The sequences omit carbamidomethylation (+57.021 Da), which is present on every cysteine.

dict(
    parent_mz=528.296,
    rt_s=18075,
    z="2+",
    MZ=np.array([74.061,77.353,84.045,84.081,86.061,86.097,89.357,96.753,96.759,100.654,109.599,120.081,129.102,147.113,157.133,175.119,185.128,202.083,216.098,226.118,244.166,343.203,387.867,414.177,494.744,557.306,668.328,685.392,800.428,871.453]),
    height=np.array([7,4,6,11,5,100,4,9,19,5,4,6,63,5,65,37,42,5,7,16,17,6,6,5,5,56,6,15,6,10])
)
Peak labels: [(175.12, "y1 +R"), (557.31, "y5"), (685.39, "y6 +K"), (343.20, "y6++"), (800.43, "y7 +D"), (871.45, "y8 +A"), (185.13, "b2 +AI"), (157.13, "a2"), (84.08, "imm(K-NH3)"), (86.10, "imm(L/I)")]
Top candidate: AIADKPVADR
Confidence: 99%
Not ruled out: nothing close
Modifications: none
Monoisotopic mass: 1054.5771 Da
Bond coverage: 5 of 9
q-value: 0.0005
Observed mass: 1054.577 Da
Order not fixed by the main ion series: A1-I2, P6-D9

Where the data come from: Sample: Trichoplax sp. H2. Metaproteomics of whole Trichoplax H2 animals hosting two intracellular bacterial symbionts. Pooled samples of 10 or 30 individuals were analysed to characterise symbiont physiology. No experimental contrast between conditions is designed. Experimental condition: material: whole animals. Enzyme used for proteolysis: trypsin. The fragmentation method was HCD, and the measurements were made on Q Exactive.